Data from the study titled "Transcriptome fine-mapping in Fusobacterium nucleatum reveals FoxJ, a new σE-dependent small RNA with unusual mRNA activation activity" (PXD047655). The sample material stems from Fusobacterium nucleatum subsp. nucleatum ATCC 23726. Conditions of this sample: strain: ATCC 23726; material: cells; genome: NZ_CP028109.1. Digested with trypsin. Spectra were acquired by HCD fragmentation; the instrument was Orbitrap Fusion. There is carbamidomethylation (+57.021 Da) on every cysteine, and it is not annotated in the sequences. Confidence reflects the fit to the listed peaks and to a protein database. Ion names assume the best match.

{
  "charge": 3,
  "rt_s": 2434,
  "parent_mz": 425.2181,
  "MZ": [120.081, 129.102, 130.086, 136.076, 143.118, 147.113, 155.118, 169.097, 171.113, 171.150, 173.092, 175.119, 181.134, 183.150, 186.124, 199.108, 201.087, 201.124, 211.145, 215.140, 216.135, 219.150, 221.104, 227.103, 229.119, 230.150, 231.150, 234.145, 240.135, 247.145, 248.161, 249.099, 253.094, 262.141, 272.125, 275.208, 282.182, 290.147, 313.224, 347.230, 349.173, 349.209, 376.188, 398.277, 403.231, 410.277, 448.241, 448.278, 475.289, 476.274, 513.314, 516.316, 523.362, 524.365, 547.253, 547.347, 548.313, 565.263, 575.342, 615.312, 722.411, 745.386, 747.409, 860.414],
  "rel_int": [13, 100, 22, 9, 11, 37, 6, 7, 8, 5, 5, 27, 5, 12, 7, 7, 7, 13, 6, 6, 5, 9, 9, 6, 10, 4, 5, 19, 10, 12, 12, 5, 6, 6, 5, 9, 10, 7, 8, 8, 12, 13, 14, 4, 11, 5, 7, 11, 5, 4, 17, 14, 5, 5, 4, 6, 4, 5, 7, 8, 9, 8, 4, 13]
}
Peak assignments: 175.119 -> y1+ +R, 290.147 -> y2+ +D, 403.231 -> y3+ +I, 516.316 -> y4+ +L, 745.386 -> y6+ +ND, 860.414 -> y7+ +D, 229.119 -> b2+ +VE, 199.108 -> b4-NH3++, 201.124 -> a2+
Best hit: VEGKDNDLIDR (99%)
Modified residues: none
Elemental formula: C52H88N16O21
Calculated mass: 1272.6310 Da
Explained intensity: 16%
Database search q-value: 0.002
Taxon: Fusobacterium nucleatum
Measured neutral mass: 1272.632 Da
Residues the ladder does not order: V1-E2, G3-K4, N6-D7
Likely co-fragmented peptide: KVAVDSGAVVTTK (3+, m/z 425.58): 147.113 -> y1+, 248.161 -> y2+, 349.209 -> y3+, 398.277 -> b4+, 448.278 -> y4+, 547.347 -> y5+